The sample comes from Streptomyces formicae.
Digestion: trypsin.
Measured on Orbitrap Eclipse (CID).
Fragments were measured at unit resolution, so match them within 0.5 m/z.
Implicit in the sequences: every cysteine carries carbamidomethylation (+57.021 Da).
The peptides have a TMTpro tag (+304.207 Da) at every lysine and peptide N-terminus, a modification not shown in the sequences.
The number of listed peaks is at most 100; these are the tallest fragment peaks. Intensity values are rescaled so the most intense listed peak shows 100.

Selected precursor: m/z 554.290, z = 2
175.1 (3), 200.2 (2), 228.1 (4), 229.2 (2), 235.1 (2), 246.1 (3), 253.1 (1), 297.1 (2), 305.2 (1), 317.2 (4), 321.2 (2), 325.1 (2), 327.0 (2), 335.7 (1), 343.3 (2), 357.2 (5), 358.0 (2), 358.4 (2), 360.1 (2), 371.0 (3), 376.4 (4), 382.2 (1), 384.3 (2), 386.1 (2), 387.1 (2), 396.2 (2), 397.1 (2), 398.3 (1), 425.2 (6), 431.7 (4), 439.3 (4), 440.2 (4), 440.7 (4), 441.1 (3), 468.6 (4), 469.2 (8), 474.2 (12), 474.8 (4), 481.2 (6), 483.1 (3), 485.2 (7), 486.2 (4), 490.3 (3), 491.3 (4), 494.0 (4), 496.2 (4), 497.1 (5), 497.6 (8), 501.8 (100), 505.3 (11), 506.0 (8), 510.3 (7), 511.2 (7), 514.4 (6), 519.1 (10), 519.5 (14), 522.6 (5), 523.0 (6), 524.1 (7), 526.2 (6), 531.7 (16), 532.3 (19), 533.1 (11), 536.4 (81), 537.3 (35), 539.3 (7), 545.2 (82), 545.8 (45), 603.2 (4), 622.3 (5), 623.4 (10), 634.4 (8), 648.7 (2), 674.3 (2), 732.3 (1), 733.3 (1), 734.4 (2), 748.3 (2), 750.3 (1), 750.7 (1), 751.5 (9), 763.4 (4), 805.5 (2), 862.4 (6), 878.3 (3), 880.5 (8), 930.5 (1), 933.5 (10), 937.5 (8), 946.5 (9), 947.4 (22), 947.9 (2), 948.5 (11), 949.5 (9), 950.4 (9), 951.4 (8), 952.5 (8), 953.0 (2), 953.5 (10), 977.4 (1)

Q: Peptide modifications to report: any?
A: Modifications to report: none.

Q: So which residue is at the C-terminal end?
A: Arginine, symbol R.

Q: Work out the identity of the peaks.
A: 175.1 y1 +R, 246.1 y2 +A, 360.1 y4 +GG, 474.2 y5 +N, 603.2 y6 +E, 376.4 b1 +A, 505.3 b2 +E, 634.4 b3 +E, 862.4 b6 +NGG, 933.5 b7 +A, 545.2 prec-H2O^2

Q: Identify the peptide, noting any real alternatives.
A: AEENGGAR (0.99)

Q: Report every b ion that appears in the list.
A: b1, b2, b3, b6 and b7.